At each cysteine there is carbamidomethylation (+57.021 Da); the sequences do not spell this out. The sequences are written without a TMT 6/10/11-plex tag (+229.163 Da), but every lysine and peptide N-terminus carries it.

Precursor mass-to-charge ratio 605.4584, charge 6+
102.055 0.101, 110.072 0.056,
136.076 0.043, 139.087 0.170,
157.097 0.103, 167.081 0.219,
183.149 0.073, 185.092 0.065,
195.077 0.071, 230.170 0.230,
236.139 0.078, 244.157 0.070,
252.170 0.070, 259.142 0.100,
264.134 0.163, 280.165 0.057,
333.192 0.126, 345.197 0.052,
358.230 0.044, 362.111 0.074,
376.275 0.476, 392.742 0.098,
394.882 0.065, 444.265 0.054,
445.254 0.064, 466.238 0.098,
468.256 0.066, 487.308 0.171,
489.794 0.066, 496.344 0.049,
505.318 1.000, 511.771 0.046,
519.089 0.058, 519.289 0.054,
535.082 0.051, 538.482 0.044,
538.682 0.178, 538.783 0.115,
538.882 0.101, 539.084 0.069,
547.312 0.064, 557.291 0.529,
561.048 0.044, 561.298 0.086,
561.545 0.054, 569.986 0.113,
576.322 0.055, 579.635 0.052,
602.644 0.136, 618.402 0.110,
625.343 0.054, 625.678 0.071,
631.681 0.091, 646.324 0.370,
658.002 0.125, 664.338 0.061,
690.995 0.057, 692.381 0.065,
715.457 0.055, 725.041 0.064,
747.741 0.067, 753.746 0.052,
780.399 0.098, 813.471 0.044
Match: DVSDERLS(ph)PAKSPSLS(ph)PS(ph)PPS(ph)PIEK (30%) or DVSDERLS(ph)PAKS(ph)PSLSPS(ph)PPS(ph)PIEK (25%) or DVSDERLS(ph)PAKS(ph)PSLS(ph)PSPPS(ph)PIEK (20%) or DVSDERLS(ph)PAKSPS(ph)LSPS(ph)PPS(ph)PIEK (5%)
The peaks do not settle the modification site.
Precursor neutral mass: 3626.707 Da
Assignments for the first candidate: 376.275: y1, 505.318: y2, 618.402: y3, 715.457: y4, 358.230: y4(2+), 538.783: y7(2+), 345.197: b1, 444.265: b2, 646.324: b4, 466.238: b6(2+), 579.635: b11(3+), 487.308: y2-18, 244.157: y2-18(2+), 392.742: y5-98(2+), 489.794: y7-98(2+), 557.291: b8-98(2+), 157.097: internal-SP-28, 167.081: internal-SP-18, 185.092: internal-SP, 362.111: internal-PS(ph)P, 102.055: immonium E, 230.170: cleaved tag

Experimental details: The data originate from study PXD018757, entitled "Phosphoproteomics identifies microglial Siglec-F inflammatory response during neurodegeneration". Organism of origin: Mus musculus. The sample: method: TMT labelled, phosphopeptide enrichment, LC-MS/MS. The protease used was trypsin. Fragmented using HCD.